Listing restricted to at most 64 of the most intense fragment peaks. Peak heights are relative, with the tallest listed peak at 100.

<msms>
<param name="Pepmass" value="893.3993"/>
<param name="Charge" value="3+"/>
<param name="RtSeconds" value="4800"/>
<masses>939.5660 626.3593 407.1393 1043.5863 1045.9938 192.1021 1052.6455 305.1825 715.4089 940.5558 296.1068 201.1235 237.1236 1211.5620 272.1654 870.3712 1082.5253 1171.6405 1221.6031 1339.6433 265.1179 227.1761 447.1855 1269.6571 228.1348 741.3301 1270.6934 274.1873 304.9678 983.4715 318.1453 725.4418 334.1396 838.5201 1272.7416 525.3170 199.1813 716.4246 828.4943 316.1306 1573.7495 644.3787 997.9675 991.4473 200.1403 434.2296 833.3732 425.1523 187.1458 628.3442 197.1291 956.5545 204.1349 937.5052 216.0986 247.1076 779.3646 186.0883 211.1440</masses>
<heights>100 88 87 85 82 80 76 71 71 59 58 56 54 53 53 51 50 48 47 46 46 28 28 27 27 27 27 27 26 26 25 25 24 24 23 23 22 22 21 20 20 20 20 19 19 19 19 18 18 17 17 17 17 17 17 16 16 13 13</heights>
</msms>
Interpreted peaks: 204.1349 = y2 +GK, 305.1825 = y3 +T, 434.2296 = y4 +E, 741.3301 = y6 +C(cam)F, 870.3712 = y7 +E, 1082.5253 = y9 +VI, 1211.5620 = y10 +E, 1339.6433 = y11 +K, 1573.7495 = y13 +SF, 1045.9938 = y18++, 265.1179 = b2 +YT, 425.1523 = b3 +C(cam), 247.1076 = b2-H2O, 407.1393 = b3-H2O, 237.1236 = a2, 318.1453 = internal-YPG, 447.1855 = internal-PGYE
Leading candidate: YTC(cam)YPGYEASFKEVIEC(cam)FETGK
Estimated confidence: very high, 99%
Competing matches: none close
Mass error: +1.7 ppm
Explained intensity: 33%
Cleavages seen: 12 of 21
Order not shown by the fragments: Y1-T2, P5-A9, S10-F11, V14-I15, C17-F18, G21-K22

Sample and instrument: Sampled organism(s): Dreissena polymorpha. Peptides were generated by digestion with trypsin. Run on Q Exactive.